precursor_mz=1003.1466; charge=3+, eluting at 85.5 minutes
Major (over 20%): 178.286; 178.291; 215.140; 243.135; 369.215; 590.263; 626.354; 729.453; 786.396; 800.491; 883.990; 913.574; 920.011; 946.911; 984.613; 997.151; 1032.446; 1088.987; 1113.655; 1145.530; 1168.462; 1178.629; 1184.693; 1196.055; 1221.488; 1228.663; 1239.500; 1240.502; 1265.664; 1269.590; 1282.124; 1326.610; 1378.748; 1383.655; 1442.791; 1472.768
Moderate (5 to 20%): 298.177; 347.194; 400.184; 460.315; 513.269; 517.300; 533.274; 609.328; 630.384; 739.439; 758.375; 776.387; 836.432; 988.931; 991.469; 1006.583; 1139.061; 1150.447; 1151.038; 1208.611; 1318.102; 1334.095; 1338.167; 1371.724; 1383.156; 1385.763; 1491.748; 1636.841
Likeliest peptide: ELLNFTLLSDEDHQVC(+57.02)EQFGVWGE(+14.02)K
P(correct): 40%
Could also be: none of these, 60%
Neutral mass: 3006.418 Da
What each peak is: y3 = 347.194; y4 = 533.274; y7 = 836.432; y16²⁺ = 988.931; y17²⁺ = 1032.446; y18²⁺ = 1088.987; y19²⁺ = 1145.530; y20²⁺ = 1196.055; y21²⁺ = 1269.590; y22²⁺ = 1326.610; y23²⁺ = 1383.156; b2 = 243.135; y22-NH3²⁺ = 1318.102; b19-H2O²⁺ = 1151.038; a2 = 215.140; p-H2O³⁺ = 997.151; y23²⁺ M+1 = 1383.655

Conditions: The biological material was derived from Escherichia coli. Conditions of this sample: fraction: peptide SEC fraction 7. Peptides were produced with trypsin as the protease. Instrument and fragmentation method: Orbitrap Fusion Lumos, HCD.